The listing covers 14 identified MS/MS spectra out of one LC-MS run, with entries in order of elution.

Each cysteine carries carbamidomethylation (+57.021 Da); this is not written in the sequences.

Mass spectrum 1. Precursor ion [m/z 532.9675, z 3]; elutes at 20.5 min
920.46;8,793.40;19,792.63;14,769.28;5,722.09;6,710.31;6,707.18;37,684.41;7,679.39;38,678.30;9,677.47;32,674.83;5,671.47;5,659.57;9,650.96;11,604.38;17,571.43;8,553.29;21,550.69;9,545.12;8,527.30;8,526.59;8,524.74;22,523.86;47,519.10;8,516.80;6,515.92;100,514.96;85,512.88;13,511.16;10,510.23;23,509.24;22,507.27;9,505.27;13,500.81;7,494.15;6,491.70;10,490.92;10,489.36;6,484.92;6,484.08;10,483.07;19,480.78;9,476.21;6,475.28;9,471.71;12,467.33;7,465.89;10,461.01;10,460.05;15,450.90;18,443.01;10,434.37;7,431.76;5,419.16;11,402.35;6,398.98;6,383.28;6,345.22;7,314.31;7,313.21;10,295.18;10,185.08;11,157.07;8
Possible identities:
1. AIELHDLKPAPGAHK (0.99)
PTMs: none
Formula: C72H117N21O20
Precursor error: +1.4 ppm
Bonds covered: 5 of 14
Source protein: Large ribosomal subunit protein uL15 (rplO, U1GDN6)
Taxon: Cutibacterium granulosum
Annotated peaks: 679.39 is b6; 707.18 is y13^2+; 677.47 is y7; 509.24 is y5 or b9^2+; 460.05 is y9^2+; 792.63 is b7; 185.08 is b2; 678.30 is y7 isotope; 527.30 is precursor-H2O^3+; 545.12 is b10^2+; 920.46 is b8

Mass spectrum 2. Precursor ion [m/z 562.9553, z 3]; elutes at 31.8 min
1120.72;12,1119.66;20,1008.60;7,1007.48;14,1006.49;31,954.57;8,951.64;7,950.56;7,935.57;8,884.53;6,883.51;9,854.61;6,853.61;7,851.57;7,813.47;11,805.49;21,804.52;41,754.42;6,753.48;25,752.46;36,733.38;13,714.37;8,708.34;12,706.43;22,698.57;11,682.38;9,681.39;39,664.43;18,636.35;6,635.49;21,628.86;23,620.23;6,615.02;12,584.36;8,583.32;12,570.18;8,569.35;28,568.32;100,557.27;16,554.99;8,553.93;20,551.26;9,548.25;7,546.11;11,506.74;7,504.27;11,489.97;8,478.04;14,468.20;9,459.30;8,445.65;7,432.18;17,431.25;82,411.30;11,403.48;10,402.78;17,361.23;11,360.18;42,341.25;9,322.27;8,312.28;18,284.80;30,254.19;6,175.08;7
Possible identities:
1. RDFTVNAMALHAANR (0.99)
PTMs: none
Formula: C71H115N25O21S
Precursor error: +1.2 ppm
Bonds covered: 9 of 14
Annotated peaks: 568.32 is y5; 431.25 is y4; 360.18 is y3; 804.52 is b7; 681.39 is y6; 752.46 is y7; 1006.49 is b9; 284.80 is y5^2+; 569.35 is y5 isotope; 628.86 is b11^2+; 805.49 is b7 isotope; 1119.66 is b10; 664.43 is b12^2+ or y6-NH3; 432.18 is y4 isotope; 402.78 is b7^2+; 557.27 is precursor-H2O^3+; 1007.48 is b9 isotope; 478.04 is y9^2+; 733.38 is b6; 1120.72 is b10 isotope; 708.34 is y13^2+; 361.23 is y3 isotope; 883.51 is y8; 551.26 is y5-NH3 or b10-H2O^2+; 682.38 is y6 isotope; 468.20 is b8^2+; 341.25 is y6^2+; 954.57 is y9; 459.30 is b8-H2O^2+; 935.57 is b8; 175.08 is y1; 884.53 is y8 isotope; 254.19 is b2-H2O

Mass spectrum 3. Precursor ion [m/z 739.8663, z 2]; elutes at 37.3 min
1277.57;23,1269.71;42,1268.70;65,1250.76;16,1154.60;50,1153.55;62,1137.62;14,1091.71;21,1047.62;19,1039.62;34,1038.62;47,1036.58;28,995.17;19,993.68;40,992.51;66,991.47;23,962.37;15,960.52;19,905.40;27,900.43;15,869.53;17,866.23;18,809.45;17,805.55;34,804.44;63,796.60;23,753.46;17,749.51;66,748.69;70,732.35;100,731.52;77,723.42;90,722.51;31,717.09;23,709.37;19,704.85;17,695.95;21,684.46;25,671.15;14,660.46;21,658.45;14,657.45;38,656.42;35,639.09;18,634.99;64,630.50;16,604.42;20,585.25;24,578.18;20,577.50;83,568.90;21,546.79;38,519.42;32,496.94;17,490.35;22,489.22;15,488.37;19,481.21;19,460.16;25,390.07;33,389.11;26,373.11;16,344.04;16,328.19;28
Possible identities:
1. AMWVSTFHSSAVR (0.90)
PTMs: none
Formula: C66H99N19O18S
Precursor error: +3.0 ppm
Bonds covered: 6 of 12
Source protein: ATP-dependent DNA helicase (L860_01695, A0A9X5LUV9)
Taxon: Cutibacterium granulosum
Annotated peaks: 656.42 is y6; 519.42 is y5; 328.19 is y3-NH3; 389.11 is b3; 460.16 is a4; 991.47 is y9; 960.52 is b8; 488.37 is b4; 1047.62 is b9; 639.09 is y11^2+

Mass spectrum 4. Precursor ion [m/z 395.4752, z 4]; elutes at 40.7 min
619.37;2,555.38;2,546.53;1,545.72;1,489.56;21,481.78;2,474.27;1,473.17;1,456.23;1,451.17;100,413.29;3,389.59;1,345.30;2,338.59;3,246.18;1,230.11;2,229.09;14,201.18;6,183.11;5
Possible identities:
1. IDPYLRPLHDALR (0.90)
PTMs: none
Formula: C72H115N21O19
Precursor error: +2.5 ppm
Bonds covered: 1 of 12
Source protein: PhoH-like protein (H641_00130, U1FGV4)
Taxon: Cutibacterium granulosum
Annotated peaks: 451.17 is y11^3+; 489.56 is y8^2+ or y12^3+; 229.09 is b2; 201.18 is a2

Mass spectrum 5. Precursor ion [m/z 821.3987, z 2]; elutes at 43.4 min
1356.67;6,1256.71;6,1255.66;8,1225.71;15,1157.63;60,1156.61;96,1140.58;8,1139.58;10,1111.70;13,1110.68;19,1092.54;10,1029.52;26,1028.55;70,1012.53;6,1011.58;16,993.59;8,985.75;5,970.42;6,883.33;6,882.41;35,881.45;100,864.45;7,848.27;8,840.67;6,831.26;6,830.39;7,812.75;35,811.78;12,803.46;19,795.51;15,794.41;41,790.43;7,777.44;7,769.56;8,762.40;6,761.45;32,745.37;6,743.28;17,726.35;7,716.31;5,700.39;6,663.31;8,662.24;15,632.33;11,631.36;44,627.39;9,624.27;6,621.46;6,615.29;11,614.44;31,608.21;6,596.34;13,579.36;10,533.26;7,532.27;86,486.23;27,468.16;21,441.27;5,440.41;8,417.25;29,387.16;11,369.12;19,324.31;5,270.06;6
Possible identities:
1. VGETVQFSYVDQNR (0.99)
PTMs: none
Formula: C71H108N20O25
Precursor error: +2.1 ppm
Bonds covered: 9 of 13
Source protein: Energy-dependent translational throttle protein EttA (ettA, U1F9B2)
Taxon: Cutibacterium granulosum
Annotated peaks: 881.45 is y7; 1156.61 is y9; 532.27 is y4; 1028.55 is y8; 1157.63 is y9 isotope; 631.36 is y5; 794.41 is y6; 882.41 is y7 isotope; 812.75 is precursor-H2O^2+; 761.45 is b7; 614.44 is b6; 417.25 is y3; 486.23 is b5; 1029.52 is y8 isotope; 468.16 is b5-H2O; 1110.68 is b10; 369.12 is b4-H2O; 1011.58 is b9; 795.51 is y6 isotope; 1225.71 is b11; 596.34 is b6-H2O; 1111.70 is b10 isotope; 615.29 is b6 isotope; 387.16 is b4; 632.33 is y5 isotope; 1092.54 is b10-H2O; 1139.58 is y9-NH3; 993.59 is b9-H2O; 1140.58 is y9-NH3 isotope; 1255.66 is y10; 533.26 is y4 isotope; 777.44 is y6-NH3; 864.45 is y7-NH3; 830.39 is b8-H2O; 1356.67 is y11; 1012.53 is b9 isotope; 1256.71 is y10 isotope; 762.40 is b7 isotope

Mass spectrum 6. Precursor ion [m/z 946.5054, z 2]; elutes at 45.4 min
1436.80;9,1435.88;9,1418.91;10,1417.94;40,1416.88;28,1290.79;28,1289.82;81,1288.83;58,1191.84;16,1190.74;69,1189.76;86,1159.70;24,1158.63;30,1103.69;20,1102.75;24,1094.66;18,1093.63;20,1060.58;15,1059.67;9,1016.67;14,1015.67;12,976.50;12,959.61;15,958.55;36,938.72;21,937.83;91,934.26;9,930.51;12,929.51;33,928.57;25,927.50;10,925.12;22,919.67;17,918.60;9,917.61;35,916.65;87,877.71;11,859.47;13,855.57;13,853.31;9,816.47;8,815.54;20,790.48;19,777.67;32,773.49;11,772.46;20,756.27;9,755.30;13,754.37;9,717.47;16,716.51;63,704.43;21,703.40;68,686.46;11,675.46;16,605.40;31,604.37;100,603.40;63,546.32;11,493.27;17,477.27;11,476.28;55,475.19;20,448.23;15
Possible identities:
1. [-17.0265]-QAGVHQVSSVTVLGAGATAR (0.99)
PTMs: cyclisation to pyroglutamate on the N-terminus
Formula: C80H134N26O27
Precursor error: +2.7 ppm
Bonds covered: 13 of 19
Annotated peaks: 604.37 is b6; 937.83 is precursor-H2O^2+; 916.65 is y10; 1189.76 is y13; 1289.82 is b13; 1190.74 is y13 isotope; 703.40 is b7; 603.40 is y7; 716.51 is y8; 1288.83 is y14; 476.28 is b5; 1417.94 is b15; 958.55 is b10-H2O; 917.61 is y10 isotope; 777.67 is y16^2+; 605.40 is b6 isotope; 1416.88 is y15; 1290.79 is b13 isotope; 1102.75 is y12; 704.43 is b7 isotope; 815.54 is y9; 772.46 is b8-H2O; 1103.69 is y12 isotope; 790.48 is b8; 717.47 is y8 isotope; 675.46 is a7; 959.61 is b10-H2O isotope; 448.23 is a5; 1060.58 is b11-NH3; 859.47 is b9-H2O; 855.57 is y18^2+; 1015.67 is y11; 976.50 is b10; 477.27 is b5 isotope; 546.32 is y6; 686.46 is b7-NH3; 1418.91 is b15 isotope; 1059.67 is b11-H2O; 816.47 is y9 isotope

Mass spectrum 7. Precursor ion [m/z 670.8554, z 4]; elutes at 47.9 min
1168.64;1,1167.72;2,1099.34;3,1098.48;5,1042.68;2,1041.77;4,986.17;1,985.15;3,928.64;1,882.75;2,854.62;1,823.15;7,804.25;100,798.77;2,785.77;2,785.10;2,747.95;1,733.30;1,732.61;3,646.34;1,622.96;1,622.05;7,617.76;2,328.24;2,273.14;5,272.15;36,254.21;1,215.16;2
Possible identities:
1. TLILNFNVHDPITREPYNRDPR (0.90)
PTMs: none
Formula: C119H186N36O35
Precursor error: +1.6 ppm
Bonds covered: 3 of 21
Source protein: Glutamine synthetase (H641_07422, U1F9V5)
Taxon: Cutibacterium granulosum
Annotated peaks: 272.15 is y2; 823.15 is y20^3+; 215.16 is b2; 328.24 is b3

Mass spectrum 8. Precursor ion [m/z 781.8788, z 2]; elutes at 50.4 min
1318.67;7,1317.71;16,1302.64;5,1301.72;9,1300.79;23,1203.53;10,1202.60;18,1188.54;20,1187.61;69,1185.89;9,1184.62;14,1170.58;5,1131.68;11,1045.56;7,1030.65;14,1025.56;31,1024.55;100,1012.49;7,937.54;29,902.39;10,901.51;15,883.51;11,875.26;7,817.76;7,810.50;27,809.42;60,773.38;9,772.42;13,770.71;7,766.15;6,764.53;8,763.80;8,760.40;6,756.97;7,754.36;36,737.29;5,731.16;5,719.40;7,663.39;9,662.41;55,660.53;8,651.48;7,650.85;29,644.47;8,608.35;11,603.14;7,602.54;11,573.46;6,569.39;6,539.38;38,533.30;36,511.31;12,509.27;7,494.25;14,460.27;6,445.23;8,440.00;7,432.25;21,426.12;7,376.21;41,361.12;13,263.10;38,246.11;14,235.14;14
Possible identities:
1. VYLYSQFETADAR (0.99)
PTMs: none
Formula: C71H103N17O23
Precursor error: +1.1 ppm
Bonds covered: 10 of 12
Source protein: Aminopeptidase N (L860_02680, A0A9X5R413)
Taxon: Cutibacterium granulosum
Annotated peaks: 1024.55 is y9; 1187.61 is y10; 809.42 is y7; 662.41 is y6; 376.21 is b3; 263.10 is b2; 539.38 is b4; 754.36 is b6; 533.30 is y5; 1025.56 is y9 isotope; 650.85 is y11^2+; 937.54 is y8; 810.50 is y7 isotope; 1300.79 is y11; 432.25 is y4; 1188.54 is y10 isotope; 1202.60 is b10; 1317.71 is b11; 901.51 is b7; 1184.62 is b10-H2O; 246.11 is y2; 1030.65 is b8; 235.14 is a2; 361.12 is y3; 511.31 is a4; 608.35 is b5-H2O; 883.51 is b7-H2O; 1131.68 is b9; 902.39 is b7 isotope; 1203.53 is b10 isotope; 663.39 is y6 isotope; 1301.72 is y11 isotope; 1012.49 is b8-H2O; 1318.67 is b11 isotope; 460.27 is y8-H2O^2+; 737.29 is b6-NH3; 1170.58 is y10-NH3

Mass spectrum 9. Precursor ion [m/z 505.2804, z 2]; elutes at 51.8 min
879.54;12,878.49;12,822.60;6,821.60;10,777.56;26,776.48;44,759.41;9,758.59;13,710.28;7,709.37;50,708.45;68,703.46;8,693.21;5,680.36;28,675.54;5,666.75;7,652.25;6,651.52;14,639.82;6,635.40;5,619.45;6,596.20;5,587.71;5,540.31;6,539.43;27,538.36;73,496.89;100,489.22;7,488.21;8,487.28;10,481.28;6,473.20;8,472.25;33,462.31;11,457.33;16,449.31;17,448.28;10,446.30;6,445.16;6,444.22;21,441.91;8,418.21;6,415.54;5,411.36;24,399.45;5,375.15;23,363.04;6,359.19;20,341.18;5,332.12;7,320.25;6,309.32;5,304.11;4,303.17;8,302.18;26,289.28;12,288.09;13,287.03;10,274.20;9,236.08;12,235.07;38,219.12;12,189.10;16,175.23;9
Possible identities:
1. MGIGIYSLR (0.99)
PTMs: none
Formula: C45H76N12O12S
Precursor error: +3.6 ppm
Bonds covered: 8 of 8
Annotated peaks: 538.36 is y4; 708.45 is y6; 472.25 is b5; 539.43 is y4 isotope; 302.18 is b3; 411.36 is y7^2+; 375.15 is y3; 359.19 is b4; 189.10 is b2; 651.52 is y5; 288.09 is y2; 878.49 is y8; 821.60 is y7; 175.23 is y1; 274.20 is a3; 473.20 is b5 isotope; 822.60 is y7 isotope; 635.40 is b6; 341.18 is b4-H2O

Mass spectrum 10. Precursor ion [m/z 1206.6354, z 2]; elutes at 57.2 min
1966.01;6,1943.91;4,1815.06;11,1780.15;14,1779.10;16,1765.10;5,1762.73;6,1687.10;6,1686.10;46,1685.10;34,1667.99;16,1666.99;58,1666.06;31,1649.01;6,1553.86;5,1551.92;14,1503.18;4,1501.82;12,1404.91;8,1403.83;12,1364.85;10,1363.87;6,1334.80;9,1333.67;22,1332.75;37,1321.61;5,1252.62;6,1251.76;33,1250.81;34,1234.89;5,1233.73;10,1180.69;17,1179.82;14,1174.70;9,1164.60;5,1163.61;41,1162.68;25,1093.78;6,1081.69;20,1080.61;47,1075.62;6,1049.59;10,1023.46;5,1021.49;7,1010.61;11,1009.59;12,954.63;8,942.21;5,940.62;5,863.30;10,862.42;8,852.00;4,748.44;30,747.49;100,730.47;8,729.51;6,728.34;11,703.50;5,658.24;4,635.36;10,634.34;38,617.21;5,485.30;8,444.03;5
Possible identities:
1. LIKDEEPSHIAVAFDLPGGTFR (0.90)
PTMs: none
Formula: C110H170N28O33
Precursor error: +3.2 ppm
Bonds covered: 10 of 21
Source protein: DNA polymerase I (polA, U1FAR7)
Taxon: Cutibacterium granulosum
Annotated peaks: 747.49 is y7; 1080.61 is y10; 634.34 is y6; 1332.75 is b12; 1685.10 is y16; 1250.81 is y12; 1251.76 is y12 isotope; 1666.06 is b15; 748.44 is y7 isotope; 1162.68 is b10; 1333.67 is b12 isotope; 1081.69 is y10 isotope; 1779.10 is b16; 1780.15 is b16 isotope; 1179.82 is y11; 1009.59 is y9; 1403.83 is b13; 728.34 is b6; 635.36 is y6 isotope; 1049.59 is b9; 1233.73 is b11; 862.42 is y8; 1404.91 is b13 isotope; 730.47 is y7-NH3; 1021.49 is a9; 1093.78 is y20^2+; 1649.01 is b15-NH3; 1363.87 is y13; 1234.89 is b11 isotope

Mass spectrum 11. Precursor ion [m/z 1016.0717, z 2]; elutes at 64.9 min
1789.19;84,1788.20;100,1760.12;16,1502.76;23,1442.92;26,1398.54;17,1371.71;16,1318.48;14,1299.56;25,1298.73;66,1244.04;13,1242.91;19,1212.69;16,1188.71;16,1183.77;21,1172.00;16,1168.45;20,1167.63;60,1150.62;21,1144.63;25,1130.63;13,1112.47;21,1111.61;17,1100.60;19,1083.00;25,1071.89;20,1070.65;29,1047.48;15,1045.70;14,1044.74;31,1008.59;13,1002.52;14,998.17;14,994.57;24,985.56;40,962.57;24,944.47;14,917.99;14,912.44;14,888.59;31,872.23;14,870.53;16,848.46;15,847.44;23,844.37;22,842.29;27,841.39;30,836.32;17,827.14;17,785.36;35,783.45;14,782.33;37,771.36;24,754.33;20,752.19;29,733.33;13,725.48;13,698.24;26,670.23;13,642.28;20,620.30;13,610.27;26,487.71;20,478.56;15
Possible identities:
1. TVGSMLAEVRPTLFVSVPK (0.90)
PTMs: none
Formula: C92H155N23O26S
Precursor error: +2.7 ppm
Bonds covered: 7 of 18
Source protein: AMP-binding enzyme (H641_02718, U1GLG1)
Taxon: Cutibacterium granulosum
Annotated peaks: 1788.20 is b17; 1789.19 is b17 isotope; 1044.74 is b10; 888.59 is b9; 752.19 is b14^2+; 1442.92 is y13; 771.36 is b8-H2O; 1502.76 is b14; 844.37 is y15^2+; 1242.91 is y11 or b12; 1371.71 is y12; 870.53 is b9-H2O; 1045.70 is b10 isotope

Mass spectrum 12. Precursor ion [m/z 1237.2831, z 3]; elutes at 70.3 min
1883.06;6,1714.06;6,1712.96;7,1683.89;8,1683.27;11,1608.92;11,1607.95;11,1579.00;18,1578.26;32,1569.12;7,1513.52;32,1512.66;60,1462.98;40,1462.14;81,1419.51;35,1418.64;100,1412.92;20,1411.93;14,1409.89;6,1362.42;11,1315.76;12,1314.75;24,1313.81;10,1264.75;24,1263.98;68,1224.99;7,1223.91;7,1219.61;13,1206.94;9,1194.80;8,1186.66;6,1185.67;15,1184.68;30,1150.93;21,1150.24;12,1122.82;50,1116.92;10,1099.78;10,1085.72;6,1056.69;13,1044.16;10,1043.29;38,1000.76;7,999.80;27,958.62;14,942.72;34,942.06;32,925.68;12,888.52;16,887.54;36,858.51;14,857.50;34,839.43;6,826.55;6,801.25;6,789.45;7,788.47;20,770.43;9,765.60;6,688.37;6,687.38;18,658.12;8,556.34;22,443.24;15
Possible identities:
1. [+42.0106]-STDPIMTSPLVGGITLSDPGQASKPSTAAPTNDGEVR (0.99)
PTMs: acetylation on the N-terminus
Formula: C156H257N43O59S
Precursor error: +3.3 ppm
Bonds covered: 19 of 36
Source protein: Thioredoxin reductase (H641_03043, U1F0H1)
Taxon: Cutibacterium granulosum
Annotated peaks: 1418.64 is y29^2+; 1462.14 is y30^2+; 1263.98 is y26^2+; 1512.66 is y31^2+; 1043.29 is y21^2+; 887.54 is y8; 857.50 is b8-H2O; 1578.26 is y32^2+; 942.06 is y19^2+; 1184.68 is b11; 999.80 is y20^2+; 1314.75 is y13; 556.34 is b5; 788.47 is b7; 687.38 is b6; 888.52 is y8 isotope; 1185.67 is b11 isotope; 443.24 is b4; 958.62 is y9; 1411.93 is b14; 858.51 is b8-H2O isotope; 1315.76 is y13 isotope; 1150.24 is y23^2+; 1608.92 is b16-H2O isotope; 1683.27 is y34^2+; 1607.95 is b16-H2O; 1099.78 is y22^2+; 1206.94 is y24^2+; 770.43 is b7-H2O; 658.12 is y13^2+; 789.45 is b7 isotope; 1712.96 is b17; 1569.12 is y32-H2O^2+; 1085.72 is b10; 1714.06 is b17 isotope; 765.60 is y15^2+; 1883.06 is y19; 801.25 is y16^2+; 688.37 is b6 isotope

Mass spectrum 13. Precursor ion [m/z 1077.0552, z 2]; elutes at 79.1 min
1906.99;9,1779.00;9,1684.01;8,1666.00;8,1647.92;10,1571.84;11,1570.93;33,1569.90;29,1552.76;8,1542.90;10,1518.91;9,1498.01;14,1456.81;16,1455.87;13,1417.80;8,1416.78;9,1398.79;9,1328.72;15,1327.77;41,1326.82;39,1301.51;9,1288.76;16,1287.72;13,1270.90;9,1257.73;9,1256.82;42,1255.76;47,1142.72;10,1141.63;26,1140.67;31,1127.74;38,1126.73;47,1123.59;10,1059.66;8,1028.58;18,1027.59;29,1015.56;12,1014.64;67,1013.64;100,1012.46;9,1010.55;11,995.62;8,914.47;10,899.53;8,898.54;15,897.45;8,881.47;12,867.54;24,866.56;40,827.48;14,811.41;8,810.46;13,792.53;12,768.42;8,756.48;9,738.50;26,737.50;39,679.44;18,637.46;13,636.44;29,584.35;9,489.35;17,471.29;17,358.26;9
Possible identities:
1. ILDELNEAEIFETFLQTK (0.99)
PTMs: none
Formula: C98H153N21O33
Precursor error: +0.9 ppm
Bonds covered: 11 of 17
Source protein: Alpha-ketoglutarate decarboxylase (kgd, U1F1W3)
Taxon: Cutibacterium granulosum
Annotated peaks: 1013.64 is y8; 1014.64 is y8 isotope; 1255.76 is y10; 1126.73 is y9; 1256.82 is y10 isotope; 866.56 is y7; 1326.82 is y11; 737.50 is y6; 1127.74 is y9 isotope; 1570.93 is y13 isotope; 1140.67 is b10; 636.44 is y5; 1027.59 is b9; 1569.90 is y13; 1141.63 is b10 isotope; 867.54 is y7 isotope; 1028.58 is b9 isotope; 489.35 is y4; 471.29 is b4; 898.54 is b8; 827.48 is b7; 1455.87 is y12; 637.46 is y5 isotope; 1287.72 is b11; 810.46 is b7-NH3; 881.47 is b8-NH3; 1010.55 is b9-NH3; 1647.92 is b14-NH3; 1123.59 is b10-NH3; 358.26 is y3-H2O; 1398.79 is b12-H2O; 1416.78 is b12; 584.35 is b5; 995.62 is y8-H2O; 1666.00 is y14-NH3; 899.53 is b8 isotope; 811.41 is b7-NH3 isotope; 1417.80 is b12 isotope; 1552.76 is y13-NH3

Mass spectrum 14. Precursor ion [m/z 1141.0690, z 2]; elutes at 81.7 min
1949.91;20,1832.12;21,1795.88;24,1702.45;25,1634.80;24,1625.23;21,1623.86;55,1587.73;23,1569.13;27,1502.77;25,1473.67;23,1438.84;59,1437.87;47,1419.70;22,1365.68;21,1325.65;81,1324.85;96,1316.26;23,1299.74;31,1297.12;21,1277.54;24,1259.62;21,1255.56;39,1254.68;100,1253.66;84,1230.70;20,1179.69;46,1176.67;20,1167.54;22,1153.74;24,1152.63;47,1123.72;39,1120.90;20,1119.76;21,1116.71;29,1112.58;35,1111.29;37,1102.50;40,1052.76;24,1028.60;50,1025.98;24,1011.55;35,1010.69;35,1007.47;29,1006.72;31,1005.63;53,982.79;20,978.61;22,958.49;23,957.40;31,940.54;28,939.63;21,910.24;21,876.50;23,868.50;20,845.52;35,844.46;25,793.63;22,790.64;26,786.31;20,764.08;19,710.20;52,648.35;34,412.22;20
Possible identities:
1. AGDVVDTWLATFEDLSDLSVK (0.90)
PTMs: none
Formula: C102H157N23O36
Precursor error: +3.2 ppm
Bonds covered: 8 of 20
Annotated peaks: 1324.85 is y12; 1253.66 is y11; 1325.65 is y12 isotope; 1623.86 is y14; 1005.63 is y9; 1028.60 is b10; 1152.63 is y10; 1437.87 is y13; 1010.69 is b10-H2O or y18-H2O^2+; 648.35 is y6; 1006.72 is y9 isotope; 957.40 is b9; 844.46 is b8; 1502.77 is b14-H2O; 1153.74 is y10 isotope; 958.49 is b9 isotope; 876.50 is y8; 1419.70 is y13-H2O; 939.63 is b9-H2O

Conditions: Derived from Cutibacterium granulosum DSM 20700. Protease for the digest: trypsin. Which instrument and fragmentation? Orbitrap Fusion Lumos and CID. Fragment masses are of low resolution, good to about 0.5 m/z.